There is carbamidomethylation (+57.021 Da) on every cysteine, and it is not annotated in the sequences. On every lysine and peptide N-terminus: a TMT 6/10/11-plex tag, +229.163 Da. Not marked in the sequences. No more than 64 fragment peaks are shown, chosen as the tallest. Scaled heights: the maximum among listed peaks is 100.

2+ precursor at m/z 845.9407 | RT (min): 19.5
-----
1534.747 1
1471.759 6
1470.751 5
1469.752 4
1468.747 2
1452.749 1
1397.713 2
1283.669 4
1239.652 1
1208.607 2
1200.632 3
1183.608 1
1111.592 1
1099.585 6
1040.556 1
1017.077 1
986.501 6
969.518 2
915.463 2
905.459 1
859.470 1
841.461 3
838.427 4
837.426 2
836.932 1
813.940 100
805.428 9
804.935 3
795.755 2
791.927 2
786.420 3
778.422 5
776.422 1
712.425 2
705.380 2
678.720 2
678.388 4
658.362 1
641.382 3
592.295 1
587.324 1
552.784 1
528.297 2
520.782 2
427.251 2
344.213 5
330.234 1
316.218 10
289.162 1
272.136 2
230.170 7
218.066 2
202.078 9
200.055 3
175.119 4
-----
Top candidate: NM(ox)TIAEQAAQVNR
ID confidence: 99%
Mods: oxidation on M2; Formula: C66[13C]4H120N21[15N]O24S; Monoisotopic mass: 1689.8671 Da; Bond coverage: 10 of 12; Measured neutral mass: 1689.867 Da; Residues whose order the peaks leave open: A9-V11
Ion assignments: y1 +R at 175.119, y2 +N at 289.162, y5 +AQV at 587.324, y6 +A at 658.362, y7 +Q at 786.420, y8 +E at 915.463, y9 +A at 986.501, y10 +I at 1099.585, y11 +T at 1200.632, b1 +N at 344.213, b3 +M(ox)T at 592.295, b4 +I at 705.380, b5 +A at 776.422, b6 +E at 905.459, y2-NH3 at 272.136, y11-NH3 at 1183.608, y12-CH4SO at 1283.669, b2-CH4SO at 427.251, b3-CH4SO at 528.297, b4-CH4SO at 641.382, b6-CH4SO at 841.461, b7-CH4SO at 969.518, b8-CH4SO at 1040.556, b9-CH4SO at 1111.592, b10-CH4SO at 1239.652, a1 at 316.218, parent-CH4SO²⁺ at 813.940, parent-H2O²⁺ at 836.932, parent-NH3²⁺ at 837.426, intact tag at 230.170

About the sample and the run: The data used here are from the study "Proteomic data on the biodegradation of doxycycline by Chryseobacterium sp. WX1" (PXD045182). The analysed material came from Chryseobacterium sp. P567. Conditions of this sample: strain: WX1; material: cells; time: 24 h; medium: doxycycline degradation medium. Peptides were produced with trypsin as the protease. Acquisition details: instrument Orbitrap Exploris 480, fragmentation HCD.